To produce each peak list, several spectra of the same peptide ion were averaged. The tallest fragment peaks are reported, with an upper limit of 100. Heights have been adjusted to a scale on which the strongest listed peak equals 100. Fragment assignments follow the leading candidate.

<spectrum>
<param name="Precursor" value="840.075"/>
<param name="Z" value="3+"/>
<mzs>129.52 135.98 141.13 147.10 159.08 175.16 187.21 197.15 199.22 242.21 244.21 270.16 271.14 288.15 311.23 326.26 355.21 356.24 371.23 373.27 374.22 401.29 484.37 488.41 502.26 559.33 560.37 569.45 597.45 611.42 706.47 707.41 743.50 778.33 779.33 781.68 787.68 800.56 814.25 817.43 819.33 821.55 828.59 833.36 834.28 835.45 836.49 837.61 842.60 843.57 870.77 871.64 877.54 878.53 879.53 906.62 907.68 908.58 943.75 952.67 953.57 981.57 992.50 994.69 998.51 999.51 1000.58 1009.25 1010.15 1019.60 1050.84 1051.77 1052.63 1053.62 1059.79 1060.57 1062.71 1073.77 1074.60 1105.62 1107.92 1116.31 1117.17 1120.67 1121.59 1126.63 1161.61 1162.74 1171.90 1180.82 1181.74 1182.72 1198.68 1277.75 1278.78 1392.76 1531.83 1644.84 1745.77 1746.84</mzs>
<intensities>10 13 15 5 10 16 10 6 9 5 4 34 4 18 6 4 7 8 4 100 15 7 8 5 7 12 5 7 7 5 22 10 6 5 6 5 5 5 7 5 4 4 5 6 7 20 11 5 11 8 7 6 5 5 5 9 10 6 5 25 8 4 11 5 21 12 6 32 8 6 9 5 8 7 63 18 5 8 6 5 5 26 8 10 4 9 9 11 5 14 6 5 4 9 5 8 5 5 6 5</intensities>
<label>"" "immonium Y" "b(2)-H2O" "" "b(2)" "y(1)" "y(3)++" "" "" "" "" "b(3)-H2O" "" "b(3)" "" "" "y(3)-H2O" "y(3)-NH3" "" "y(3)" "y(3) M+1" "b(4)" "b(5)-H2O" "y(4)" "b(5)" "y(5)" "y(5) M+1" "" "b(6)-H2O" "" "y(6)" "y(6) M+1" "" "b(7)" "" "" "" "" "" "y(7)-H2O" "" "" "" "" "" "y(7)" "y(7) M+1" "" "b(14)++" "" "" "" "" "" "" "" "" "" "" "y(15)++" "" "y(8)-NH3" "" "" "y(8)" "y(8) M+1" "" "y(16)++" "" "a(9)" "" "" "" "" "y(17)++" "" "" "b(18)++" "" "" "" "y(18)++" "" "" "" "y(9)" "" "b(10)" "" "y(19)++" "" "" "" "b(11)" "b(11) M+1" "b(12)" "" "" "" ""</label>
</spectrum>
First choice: GTEITLYLRDDDKYEFADPTR
Estimated confidence: 99%
Modified residues: none
Calculated monoisotopic mass: 2517.2023 Da
Matched intensity: 63%
Stretches of unproven order: G1-T2, L8-D10, P19-T20

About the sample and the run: Sample: Zea mays. Fragmentation mode: HCD. MS2 resolution: low (0.5 m/z tolerance).